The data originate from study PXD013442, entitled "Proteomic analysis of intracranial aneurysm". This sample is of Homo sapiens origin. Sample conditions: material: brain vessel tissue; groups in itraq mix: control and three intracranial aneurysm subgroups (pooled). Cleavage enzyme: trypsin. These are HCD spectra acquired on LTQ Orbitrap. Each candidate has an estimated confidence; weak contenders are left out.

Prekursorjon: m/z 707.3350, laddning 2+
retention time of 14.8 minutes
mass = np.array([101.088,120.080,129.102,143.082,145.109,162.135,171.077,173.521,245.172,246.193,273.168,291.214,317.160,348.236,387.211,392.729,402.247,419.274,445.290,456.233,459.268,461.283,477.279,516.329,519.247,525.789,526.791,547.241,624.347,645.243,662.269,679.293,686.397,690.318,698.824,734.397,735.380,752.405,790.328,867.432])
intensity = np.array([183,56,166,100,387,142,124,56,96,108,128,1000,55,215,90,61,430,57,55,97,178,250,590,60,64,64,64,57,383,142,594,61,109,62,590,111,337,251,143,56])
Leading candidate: (itraq4)-QNC(cam)DQFE(cam)K(itraq4)
Posterior probability: 90%
Mods: an iTRAQ 4-plex tag on the N-terminus, carbamidomethylation on C3, carbamidomethylation on E7 and an iTRAQ 4-plex tag on K8
Chemical formula: C53[13C]6H92N16[15N]2O20S
Error: -3.1 ppm
Bonds covered: 7 of 7
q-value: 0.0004
Protein: Albumin (ALB, P02769)
Location: 413-420
Stretches of unproven order: none
Explained peaks:
ion	m/z
y1	291.214
b4	662.269
prec-NH3++	698.824
y2	477.279
tag ion	145.109
y3	624.347
y4-NH3	735.380
y4	752.405
y2-H2O	459.268
b5	790.328
b4-NH3	645.243
b1	273.168
y4-H2O	734.397
a1	245.172
b2	387.211
a3	519.247
b3	547.241
y5	867.432
F immonium	120.080